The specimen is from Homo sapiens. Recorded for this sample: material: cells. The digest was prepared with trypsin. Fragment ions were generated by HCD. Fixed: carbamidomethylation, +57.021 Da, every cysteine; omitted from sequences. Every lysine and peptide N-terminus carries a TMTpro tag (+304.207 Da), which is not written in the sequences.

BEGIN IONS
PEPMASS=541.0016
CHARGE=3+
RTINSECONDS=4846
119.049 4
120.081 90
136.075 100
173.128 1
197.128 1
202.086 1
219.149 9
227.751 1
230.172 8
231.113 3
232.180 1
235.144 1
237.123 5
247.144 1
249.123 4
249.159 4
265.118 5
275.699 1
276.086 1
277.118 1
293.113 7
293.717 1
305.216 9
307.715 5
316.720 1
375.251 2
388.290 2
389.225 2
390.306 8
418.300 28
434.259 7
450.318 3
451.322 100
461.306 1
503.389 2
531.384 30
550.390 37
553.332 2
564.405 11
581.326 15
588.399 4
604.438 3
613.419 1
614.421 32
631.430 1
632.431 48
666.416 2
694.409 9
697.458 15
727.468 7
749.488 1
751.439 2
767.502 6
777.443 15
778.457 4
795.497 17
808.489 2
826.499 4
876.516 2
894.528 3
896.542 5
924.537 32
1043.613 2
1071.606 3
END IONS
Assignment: LLTYEFVK
Match probability: 0.99
PTMs: only the fixed ones | Elemental formula: C66[13C]14H127N11[15N]4O19 | Explained intensity: 82% | Cleavages seen: 7 of 7 | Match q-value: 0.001 | Source protein: Melanoma-associated antigen D1 (MAGED1, Q9Y5V3) | Position in protein: 606-613 | Species: Homo sapiens | Observed mass: 1619.983 Da
Explained peaks: {"120.081": "F immonium", "136.075": "Y immonium", "219.149": "internal FV-CO", "237.123": "internal TY-CO", "247.144": "internal FV", "249.123": "internal EF-CO", "265.118": "internal TY", "275.699": "y2++", "277.118": "internal EF", "293.113": "internal YE", "305.216": "cleaved tag", "390.306": "a1", "418.300": "b1", "451.322": "y1", "503.389": "a2", "531.384": "b2", "550.390": "y2", "604.438": "a3", "614.421": "b3-H2O", "632.431": "b3", "697.458": "y3", "767.502": "a4", "795.497": "b4", "808.489": "y4-H2O", "826.499": "y4", "896.542": "a5", "924.537": "b5", "1043.613": "a6", "1071.606": "b6"}